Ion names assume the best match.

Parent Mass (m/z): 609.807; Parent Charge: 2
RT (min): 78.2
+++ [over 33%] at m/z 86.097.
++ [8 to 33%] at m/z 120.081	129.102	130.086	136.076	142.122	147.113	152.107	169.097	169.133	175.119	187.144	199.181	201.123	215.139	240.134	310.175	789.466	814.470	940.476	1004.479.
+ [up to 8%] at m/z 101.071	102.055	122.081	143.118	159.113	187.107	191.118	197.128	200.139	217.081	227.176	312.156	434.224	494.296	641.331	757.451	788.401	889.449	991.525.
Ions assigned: 86.097 Imm-L/I; 120.081 Imm-F; 129.102 y1-H2O+; 130.086 y1-NH3+; 136.076 Imm-Y; 147.113 y1+; 187.144 a2+; 197.128 b2-H2O+; 215.139 b2+; 217.081 int(TD); 310.175 y2+; 312.156 b3-H2O+; 494.296 y4+; 641.331 y5+; 788.401 y6+; 889.449 y7+; 940.476 y8-CH4SO+; 1004.479 y8+
Candidates, best first:
- LTDTFM(ox)ALYK - 0.99
Intensity explained: 66%
Bond coverage: 7 of 9
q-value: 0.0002
Order taken from the database: L1-T2, A7-L8

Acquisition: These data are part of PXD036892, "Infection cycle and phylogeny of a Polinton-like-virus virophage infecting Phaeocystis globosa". The study isolates and characterises a virophage (PgVV-14T) that co-infects the alga Phaeocystis globosa together with the giant virus PgV-14T. Proteomics was done on purified viral particles, a virophage-only lysate, and infected versus control cells at early, middle and late infection (4, 6 and 8 h). Conditions of this sample: method: Q Exactive HF. Proteolysis was carried out with trypsin. The fragments were produced by HCD.